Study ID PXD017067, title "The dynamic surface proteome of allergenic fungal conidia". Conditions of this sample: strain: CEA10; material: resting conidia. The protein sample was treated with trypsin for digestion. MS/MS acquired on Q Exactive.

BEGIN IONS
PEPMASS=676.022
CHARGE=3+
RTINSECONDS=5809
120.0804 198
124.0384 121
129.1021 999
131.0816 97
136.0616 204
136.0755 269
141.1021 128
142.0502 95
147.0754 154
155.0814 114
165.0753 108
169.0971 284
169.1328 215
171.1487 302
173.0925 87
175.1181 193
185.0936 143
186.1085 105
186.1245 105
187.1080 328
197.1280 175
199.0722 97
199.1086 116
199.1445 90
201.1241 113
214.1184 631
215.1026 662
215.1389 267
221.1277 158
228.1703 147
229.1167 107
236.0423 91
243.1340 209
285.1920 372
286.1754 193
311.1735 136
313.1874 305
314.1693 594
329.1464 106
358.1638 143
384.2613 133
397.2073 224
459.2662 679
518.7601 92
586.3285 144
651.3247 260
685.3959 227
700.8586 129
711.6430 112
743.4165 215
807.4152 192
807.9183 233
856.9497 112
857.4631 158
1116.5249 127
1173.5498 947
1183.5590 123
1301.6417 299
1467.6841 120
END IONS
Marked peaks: 175.1181 is y1 | 459.2662 is y5 | 743.4165 is y8 | 1116.5249 is y11 | 1173.5498 is y12 | 1301.6417 is y13 | 651.3247 is y13++ | 700.8586 is y14++ | 807.4152 is y17++ | 856.9497 is y18++ | 215.1026 is b2 | 314.1693 is b3 | 187.1080 is a2 | 286.1754 is a3 | 214.1184 is VGG internal | 285.1920 is VKG internal | 313.1874 is VVGG internal | 384.2613 is GVVK internal | 807.9183 is y17++ M+1
Likeliest peptide: VDVVGGVVKGDEEGNIGAGVR (confidence 99%)
Mods: none; Elemental formula: C85H144N26O31; Explained intensity: 49%; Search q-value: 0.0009; Precursor neutral mass: 2025.044 Da; Order taken from the database: V1-D2, G5-V7, D11-E13, G14-I16, G17-V20